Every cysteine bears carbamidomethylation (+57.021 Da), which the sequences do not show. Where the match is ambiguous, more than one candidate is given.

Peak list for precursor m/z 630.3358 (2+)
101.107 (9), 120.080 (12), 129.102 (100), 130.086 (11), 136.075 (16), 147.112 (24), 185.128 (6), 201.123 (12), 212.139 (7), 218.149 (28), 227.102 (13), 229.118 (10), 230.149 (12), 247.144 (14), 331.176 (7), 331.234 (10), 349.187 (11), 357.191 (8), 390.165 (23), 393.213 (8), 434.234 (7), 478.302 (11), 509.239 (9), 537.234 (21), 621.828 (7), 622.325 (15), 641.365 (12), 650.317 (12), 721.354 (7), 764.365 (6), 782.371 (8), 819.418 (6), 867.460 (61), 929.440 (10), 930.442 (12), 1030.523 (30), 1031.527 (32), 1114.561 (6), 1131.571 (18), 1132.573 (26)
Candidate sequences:
  KTYPEYFIAK | confident, 99%
PTMs: none; Monoisotopic mass: 1258.6598 Da; Observed mass: 1258.657 Da
What each peak is: 101.107 -> a1; 120.080 -> immonium F; 129.102 -> y1-H2O; 130.086 -> y1-NH3; 136.075 -> immonium Y; 147.112 -> y1; 185.128 -> internal-IA; 201.123 -> y2-NH3; 212.139 -> b2-H2O; 218.149 -> y2; 227.102 -> internal-PE; 230.149 -> b2; 331.234 -> y3; 390.165 -> internal-YPE; 393.213 -> b3; 434.234 -> y7(2+); 478.302 -> y4; 537.234 -> internal-PEYF; 621.828 -> prec-NH3(2+); 641.365 -> y5; 650.317 -> internal-PEYFI; 721.354 -> internal-PEYFIA; 764.365 -> b6-H2O; 782.371 -> b6; 867.460 -> y7; 929.440 -> b7; 1030.523 -> y8; 1031.527 -> y8+i; 1131.571 -> y9

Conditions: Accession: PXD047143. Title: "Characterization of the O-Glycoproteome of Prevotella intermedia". The biological material was derived from Prevotella intermedia ATCC 25611 = DSM 20706. Experimental condition: strain: ATCC 25611. The protein sample was treated with trypsin for digestion. Note that the instrument was Orbitrap Fusion Lumos.